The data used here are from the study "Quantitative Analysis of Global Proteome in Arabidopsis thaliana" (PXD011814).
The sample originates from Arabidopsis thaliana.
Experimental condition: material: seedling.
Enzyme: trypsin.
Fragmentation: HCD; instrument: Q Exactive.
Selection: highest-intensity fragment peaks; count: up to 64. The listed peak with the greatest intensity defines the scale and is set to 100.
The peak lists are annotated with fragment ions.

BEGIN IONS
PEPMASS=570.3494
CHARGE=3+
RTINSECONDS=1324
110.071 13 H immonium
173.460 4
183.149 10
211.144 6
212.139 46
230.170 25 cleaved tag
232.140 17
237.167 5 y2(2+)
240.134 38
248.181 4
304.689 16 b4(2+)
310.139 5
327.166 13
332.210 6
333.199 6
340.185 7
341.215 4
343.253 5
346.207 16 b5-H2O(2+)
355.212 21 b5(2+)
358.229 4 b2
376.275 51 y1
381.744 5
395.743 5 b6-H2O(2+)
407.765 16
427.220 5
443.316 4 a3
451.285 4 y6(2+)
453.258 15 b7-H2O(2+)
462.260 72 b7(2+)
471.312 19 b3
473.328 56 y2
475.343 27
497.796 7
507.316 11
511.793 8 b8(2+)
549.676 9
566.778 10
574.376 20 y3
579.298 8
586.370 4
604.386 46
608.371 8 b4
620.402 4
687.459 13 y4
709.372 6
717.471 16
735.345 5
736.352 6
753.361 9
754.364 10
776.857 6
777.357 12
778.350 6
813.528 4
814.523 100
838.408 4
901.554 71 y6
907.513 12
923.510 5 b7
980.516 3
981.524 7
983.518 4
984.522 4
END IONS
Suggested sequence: (tmt)-AGIHTVDVLTPK(tmt)
How sure: 99%
Modified residues: a TMT 6/10/11-plex tag on the N-terminus and a TMT 6/10/11-plex tag on K12; Molecular formula: C72[13C]8H135N17[15N]2O21; Intensity explained: 46%; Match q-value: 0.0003; Precursor neutral mass: 1708.026 Da; Order not fixed by the main ion series: A1-G2